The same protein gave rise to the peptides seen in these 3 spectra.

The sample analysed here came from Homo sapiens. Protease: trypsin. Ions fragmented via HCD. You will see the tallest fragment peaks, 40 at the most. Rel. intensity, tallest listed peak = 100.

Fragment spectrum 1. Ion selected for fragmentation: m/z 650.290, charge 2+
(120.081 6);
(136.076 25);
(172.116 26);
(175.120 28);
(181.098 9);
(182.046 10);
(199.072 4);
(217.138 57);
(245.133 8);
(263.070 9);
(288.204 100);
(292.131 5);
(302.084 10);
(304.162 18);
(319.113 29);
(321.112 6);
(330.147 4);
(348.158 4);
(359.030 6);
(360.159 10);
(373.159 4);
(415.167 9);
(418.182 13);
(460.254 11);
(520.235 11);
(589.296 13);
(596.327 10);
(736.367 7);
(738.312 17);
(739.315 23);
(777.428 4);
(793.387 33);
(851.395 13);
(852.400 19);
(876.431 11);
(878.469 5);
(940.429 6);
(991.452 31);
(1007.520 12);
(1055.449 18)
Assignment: MIDM(+15.99)GFEGDIR
ID confidence: almost certain, 99%
Identified fragments:
(120.081 6) <imm(F)>;
(136.076 25) <unknown>;
(172.116 26) <unknown>;
(175.120 28) <y1>;
(181.098 9) <unknown>;
(182.046 10) <unknown>;
(199.072 4) <unknown>;
(217.138 57) <a2>;
(245.133 8) <b2>;
(263.070 9) <int. DM(+15.99)>;
(288.204 100) <y2>;
(292.131 5) <unknown>;
(302.084 10) <unknown>;
(304.162 18) <unknown>;
(319.113 29) <unknown>;
(321.112 6) <unknown>;
(330.147 4) <unknown>;
(348.158 4) <unknown>;
(359.030 6) <unknown>;
(360.159 10) <b3>;
(373.159 4) <unknown>;
(415.167 9) <unknown>;
(418.182 13) <unknown>;
(460.254 11) <y4>;
(520.235 11) <unknown>;
(589.296 13) <y5>;
(596.327 10) <unknown>;
(736.367 7) <y6>;
(738.312 17) <unknown>;
(739.315 23) <unknown>;
(777.428 4) <unknown>;
(793.387 33) <y7>;
(851.395 13) <unknown>;
(852.400 19) <unknown>;
(876.431 11) <unknown>;
(878.469 5) <unknown>;
(940.429 6) <y8>;
(991.452 31) <y9-CH4SO>;
(1007.520 12) <unknown>;
(1055.449 18) <y9>

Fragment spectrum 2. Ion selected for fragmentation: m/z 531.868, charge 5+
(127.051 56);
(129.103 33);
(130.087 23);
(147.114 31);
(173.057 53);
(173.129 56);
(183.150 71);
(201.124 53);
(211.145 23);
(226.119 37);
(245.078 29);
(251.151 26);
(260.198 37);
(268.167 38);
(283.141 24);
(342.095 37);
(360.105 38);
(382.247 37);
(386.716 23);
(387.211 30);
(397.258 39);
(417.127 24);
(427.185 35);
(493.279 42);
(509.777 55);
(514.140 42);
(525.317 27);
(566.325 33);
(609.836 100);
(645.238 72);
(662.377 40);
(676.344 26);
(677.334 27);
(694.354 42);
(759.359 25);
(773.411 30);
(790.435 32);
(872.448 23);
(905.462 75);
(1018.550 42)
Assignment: GDEDDIPLGPQSNVSLLDQHQHLK
ID confidence: almost certain, 99%
Identified fragments:
(127.051 56) <unknown>;
(129.103 33) <y1-H2O>;
(130.087 23) <y1-NH3>;
(147.114 31) <y1>;
(173.057 53) <b2>;
(173.129 56) <int. SL-CO>;
(183.150 71) <int. IP-CO>;
(201.124 53) <int. SL>;
(211.145 23) <int. IP>;
(226.119 37) <int. PQ>;
(245.078 29) <int. DE>;
(251.151 26) <int. HL>;
(260.198 37) <y2>;
(268.167 38) <int. PLG>;
(283.141 24) <int. GPQ>;
(342.095 37) <int. DED-H2O>;
(360.105 38) <int. DED>;
(382.247 37) <unknown>;
(386.716 23) <unknown>;
(387.211 30) <y6-NH3++>;
(397.258 39) <y3>;
(417.127 24) <b4>;
(427.185 35) <unknown>;
(493.279 42) <int. PLGPQ>;
(509.777 55) <y8++>;
(514.140 42) <b5-H2O>;
(525.317 27) <y4>;
(566.325 33) <y9++>;
(609.836 100) <y10++>;
(645.238 72) <b6>;
(662.377 40) <y5>;
(676.344 26) <unknown>;
(677.334 27) <unknown>;
(694.354 42) <unknown>;
(759.359 25) <unknown>;
(773.411 30) <y6-NH3>;
(790.435 32) <y6>;
(872.448 23) <unknown>;
(905.462 75) <y7>;
(1018.550 42) <y8>

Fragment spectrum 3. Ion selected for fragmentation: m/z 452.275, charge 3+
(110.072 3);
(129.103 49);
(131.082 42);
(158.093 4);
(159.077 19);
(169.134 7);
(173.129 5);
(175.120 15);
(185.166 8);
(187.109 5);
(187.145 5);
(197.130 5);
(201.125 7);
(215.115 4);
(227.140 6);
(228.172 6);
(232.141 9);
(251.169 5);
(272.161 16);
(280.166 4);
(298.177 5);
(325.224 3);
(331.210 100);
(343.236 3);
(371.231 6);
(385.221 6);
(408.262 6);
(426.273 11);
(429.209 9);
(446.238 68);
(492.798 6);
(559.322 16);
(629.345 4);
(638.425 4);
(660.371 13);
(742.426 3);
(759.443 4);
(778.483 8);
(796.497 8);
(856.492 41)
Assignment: SALVKPVTIN(+0.98)VGR
ID confidence: almost certain, 99%
Identified fragments:
(110.072 3) <unknown>;
(129.103 49) <unknown>;
(131.082 42) <a2>;
(158.093 4) <y1-NH3>;
(159.077 19) <b2>;
(169.134 7) <int. PV-CO>;
(173.129 5) <int. VT-CO>;
(175.120 15) <y1>;
(185.166 8) <unknown>;
(187.109 5) <unknown>;
(187.145 5) <unknown>;
(197.130 5) <int. PV>;
(201.125 7) <int. VT>;
(215.115 4) <y2-NH3>;
(227.140 6) <unknown>;
(228.172 6) <int. VK>;
(232.141 9) <y2>;
(251.169 5) <unknown>;
(272.161 16) <b3>;
(280.166 4) <y5++>;
(298.177 5) <int. PVT>;
(325.224 3) <int. VKP>;
(331.210 100) <y3>;
(343.236 3) <a4>;
(371.231 6) <b4>;
(385.221 6) <unknown>;
(408.262 6) <unknown>;
(426.273 11) <int. KPVT>;
(429.209 9) <y4-NH3>;
(446.238 68) <y4>;
(492.798 6) <y9++>;
(559.322 16) <y5>;
(629.345 4) <unknown>;
(638.425 4) <unknown>;
(660.371 13) <y6>;
(742.426 3) <unknown>;
(759.443 4) <y7>;
(778.483 8) <b8-H2O>;
(796.497 8) <b8>;
(856.492 41) <y8>

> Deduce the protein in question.
Probable ATP-dependent RNA helicase DDX41 (DDX41, Q9UJV9).

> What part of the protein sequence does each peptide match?
GDEDDIPLGPQSNVSLLDQHQHLK (72-95), MIDMGFEGDIR (349-359), SALVKPVTINVGR (388-400).

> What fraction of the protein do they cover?
They account for 48 of the protein's 622 residues (8%).